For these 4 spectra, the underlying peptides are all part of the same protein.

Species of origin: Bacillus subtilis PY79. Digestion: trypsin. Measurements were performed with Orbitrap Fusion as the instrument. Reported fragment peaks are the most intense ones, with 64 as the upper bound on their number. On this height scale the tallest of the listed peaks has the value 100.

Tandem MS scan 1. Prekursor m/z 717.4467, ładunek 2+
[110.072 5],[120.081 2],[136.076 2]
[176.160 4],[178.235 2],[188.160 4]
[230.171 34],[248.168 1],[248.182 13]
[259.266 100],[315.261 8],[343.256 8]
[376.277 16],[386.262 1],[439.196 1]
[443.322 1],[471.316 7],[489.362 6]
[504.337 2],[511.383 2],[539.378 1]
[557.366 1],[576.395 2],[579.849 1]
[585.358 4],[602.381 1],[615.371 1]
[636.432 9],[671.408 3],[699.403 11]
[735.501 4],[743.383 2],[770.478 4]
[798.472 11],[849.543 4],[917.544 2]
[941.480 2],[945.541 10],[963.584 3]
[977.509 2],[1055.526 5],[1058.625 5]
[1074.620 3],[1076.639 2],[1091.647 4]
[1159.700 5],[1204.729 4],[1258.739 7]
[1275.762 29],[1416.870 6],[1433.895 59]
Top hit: [+229.1629]-LQNNVFLK[+229.1629]
Chance of being right: 99%
Peak identities: y1 at 376.277, y2 at 489.362, y3 at 636.432, y4 at 735.501, y5 at 849.543, y6 at 963.584, y7 at 1091.647, b1 at 343.256, b2 at 471.316, b3 at 585.358, b4 at 699.403, b5 at 798.472, b6 at 945.541, b7 at 1058.625, y7-NH3 at 1074.620, a1 at 315.261, a2 at 443.322, a3 at 557.366, a4 at 671.408, a5 at 770.478, a6 at 917.544, precursor at 1433.895, imm F at 120.081, tag ion at 230.171

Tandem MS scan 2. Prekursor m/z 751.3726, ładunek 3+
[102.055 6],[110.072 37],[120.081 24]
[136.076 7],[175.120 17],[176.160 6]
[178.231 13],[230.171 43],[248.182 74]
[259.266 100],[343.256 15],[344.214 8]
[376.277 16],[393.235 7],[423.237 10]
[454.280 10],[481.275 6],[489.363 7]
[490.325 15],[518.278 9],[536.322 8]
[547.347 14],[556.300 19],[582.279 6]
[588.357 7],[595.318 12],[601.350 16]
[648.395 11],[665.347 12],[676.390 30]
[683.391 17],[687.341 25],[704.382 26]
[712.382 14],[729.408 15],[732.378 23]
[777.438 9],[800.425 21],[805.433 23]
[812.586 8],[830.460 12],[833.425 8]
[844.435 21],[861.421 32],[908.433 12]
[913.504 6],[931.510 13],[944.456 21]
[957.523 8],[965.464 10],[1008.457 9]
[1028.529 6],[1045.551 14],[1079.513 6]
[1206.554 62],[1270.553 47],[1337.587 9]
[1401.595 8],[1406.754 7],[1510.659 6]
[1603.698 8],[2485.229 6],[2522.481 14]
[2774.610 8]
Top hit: [+229.1629]-LFGEEC[+57.0215]NQNTFFLTFR
Chance of being right: 99%
Peak identities: y1 at 175.120, y3 at 423.237, y4 at 536.322, y5 at 683.391, y6 at 830.460, y7 at 931.510, y8 at 1045.551, b1 at 343.256, b2 at 490.325, b3 at 547.347, b4 at 676.390, b5 at 805.433, b6 at 965.464, b7 at 1079.513, y7-H2O at 913.504, y8-NH3 at 1028.529, a4 at 648.395, a5 at 777.438, imm E at 102.055, imm F at 120.081, tag ion at 230.171

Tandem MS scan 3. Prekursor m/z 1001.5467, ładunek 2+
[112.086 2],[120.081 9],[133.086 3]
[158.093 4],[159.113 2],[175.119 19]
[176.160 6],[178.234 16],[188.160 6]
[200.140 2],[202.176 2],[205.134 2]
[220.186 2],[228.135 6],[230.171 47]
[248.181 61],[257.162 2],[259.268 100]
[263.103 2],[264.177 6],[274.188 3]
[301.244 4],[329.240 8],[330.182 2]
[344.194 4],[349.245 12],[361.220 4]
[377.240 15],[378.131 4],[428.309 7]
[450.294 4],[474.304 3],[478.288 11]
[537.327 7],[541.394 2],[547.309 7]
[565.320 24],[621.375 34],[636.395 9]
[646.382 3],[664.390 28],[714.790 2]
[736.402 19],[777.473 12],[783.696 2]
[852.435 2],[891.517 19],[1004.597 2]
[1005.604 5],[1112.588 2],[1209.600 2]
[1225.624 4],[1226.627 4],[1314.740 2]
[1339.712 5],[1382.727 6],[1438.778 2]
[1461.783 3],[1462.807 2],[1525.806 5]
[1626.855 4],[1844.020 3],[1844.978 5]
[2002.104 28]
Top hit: [+229.1629]-FTSVINLFDDFLSVR
Chance of being right: 99%
Peak identities: y1 at 175.119, y2 at 274.188, y3 at 361.220, y4 at 474.304, y5 at 621.375, y6 at 736.402, y10 at 1225.624, b1 at 377.240, b2 at 478.288, b3 at 565.320, b4 at 664.390, b5 at 777.473, b6 at 891.517, b7 at 1004.597, y1-NH3 at 158.093, y2-NH3 at 257.162, y3-NH3 at 344.194, b3-H2O at 547.309, b4-H2O at 646.382, a1 at 349.245, a2 at 450.294, a3 at 537.327, a4 at 636.395, precursor at 2002.104, int FDD at 378.131, imm R-NH3 at 112.086, imm F at 120.081, tag ion at 230.171, y10 iso1 at 1226.627

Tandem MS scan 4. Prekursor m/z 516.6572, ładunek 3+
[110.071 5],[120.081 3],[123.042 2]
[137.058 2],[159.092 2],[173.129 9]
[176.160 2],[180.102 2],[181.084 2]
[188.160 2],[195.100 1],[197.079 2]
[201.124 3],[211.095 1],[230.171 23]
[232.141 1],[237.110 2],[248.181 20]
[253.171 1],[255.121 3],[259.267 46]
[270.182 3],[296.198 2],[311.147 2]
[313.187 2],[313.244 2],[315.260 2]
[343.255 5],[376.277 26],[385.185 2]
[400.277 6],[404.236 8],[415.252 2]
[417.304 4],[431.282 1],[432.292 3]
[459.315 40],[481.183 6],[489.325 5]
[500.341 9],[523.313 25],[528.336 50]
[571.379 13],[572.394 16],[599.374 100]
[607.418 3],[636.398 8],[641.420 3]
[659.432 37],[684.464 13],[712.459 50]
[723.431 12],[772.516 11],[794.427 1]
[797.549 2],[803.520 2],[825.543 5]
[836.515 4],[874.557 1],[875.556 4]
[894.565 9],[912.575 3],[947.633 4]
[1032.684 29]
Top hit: [+229.1629]-LGQAIISLM[+15.9949]K[+229.1629]
Chance of being right: 99%
Peak identities: y1 at 376.277, y2 at 523.313, y3 at 636.398, y4 at 723.431, y5 at 836.515, b1 at 343.255, b2 at 400.277, b3 at 528.336, b4 at 599.374, b5 at 712.459, b6 at 825.543, b7 at 912.575, y2-CH4SO at 459.315, y4-CH4SO at 659.432, y5-CH4SO at 772.516, b7-H2O at 894.565, a1 at 315.260, a3 at 500.341, a4 at 571.379, a5 at 684.464, a6 at 797.549, int IS-CO at 173.129, int IS at 201.124, int QAI at 313.187, tag ion at 230.171

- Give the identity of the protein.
  Poly(glycerol-phosphate) alpha-glucosyltransferase (tagE, P13484).

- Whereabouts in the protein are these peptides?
  LFGEECNQNTFFLTFR (43-58), FTSVINLFDDFLSVR (80-94), LQNNVFLK (402-409), LGQAIISLMK (478-487).

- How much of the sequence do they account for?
  Coverage by residue: 49 of 673 (7%).